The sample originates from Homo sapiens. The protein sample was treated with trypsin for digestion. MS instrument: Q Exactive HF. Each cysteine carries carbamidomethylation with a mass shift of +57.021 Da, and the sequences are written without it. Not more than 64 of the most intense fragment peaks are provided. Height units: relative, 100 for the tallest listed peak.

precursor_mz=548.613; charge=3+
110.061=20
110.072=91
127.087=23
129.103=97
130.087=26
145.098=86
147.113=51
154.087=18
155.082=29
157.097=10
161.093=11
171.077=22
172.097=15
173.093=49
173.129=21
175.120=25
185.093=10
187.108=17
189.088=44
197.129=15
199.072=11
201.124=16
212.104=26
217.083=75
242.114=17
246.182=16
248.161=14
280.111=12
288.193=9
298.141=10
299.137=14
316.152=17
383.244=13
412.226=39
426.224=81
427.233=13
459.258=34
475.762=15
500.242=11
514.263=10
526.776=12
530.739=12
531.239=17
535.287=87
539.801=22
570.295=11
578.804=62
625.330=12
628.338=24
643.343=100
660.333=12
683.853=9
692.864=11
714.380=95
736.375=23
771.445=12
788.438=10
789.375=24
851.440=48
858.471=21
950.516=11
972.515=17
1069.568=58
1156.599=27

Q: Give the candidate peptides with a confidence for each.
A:
  ATSEVSPNSKPSPNTK [99%]

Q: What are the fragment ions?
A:
y6: 643.343
y1-H2O: 129.103
y10++: 535.287
a2: 145.098
int. SE: 217.083
y11++: 578.804
y10: 1069.568
y1: 147.113
b2: 173.093
int. TS: 189.088
y4: 459.258
b2-H2O: 155.082
y11: 1156.599
y1-NH3: 130.087
int. PN: 212.104
y12++: 628.338
y14++: 736.375
int. TS-H2O: 171.077
y8: 858.471
b3-H2O: 242.114
int. VS: 187.108
int. SEV: 316.152
y9: 972.515
int. SPN: 299.137
y2: 248.161
int. PNSK: 427.233
y6-H2O: 625.330
y7: 771.445
y10-NH3++: 526.776
y11-NH3++: 570.295
y13++: 692.864
int. TS-CO: 161.093
int. SE-H2O: 199.072
int. SP: 185.093
int. SEV-H2O: 298.141
int. SP-CO: 157.097
y13-H2O++: 683.853

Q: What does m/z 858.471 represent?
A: m/z: 858.471 | Ion: y8 | Description: the last 8 residues (SKPSPNTK), charge 1+

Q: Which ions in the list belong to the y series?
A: y1, y2, y4, y6, y7, y8, y9, y10, y11, y12, y13 and y14.

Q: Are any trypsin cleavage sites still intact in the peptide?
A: Zero.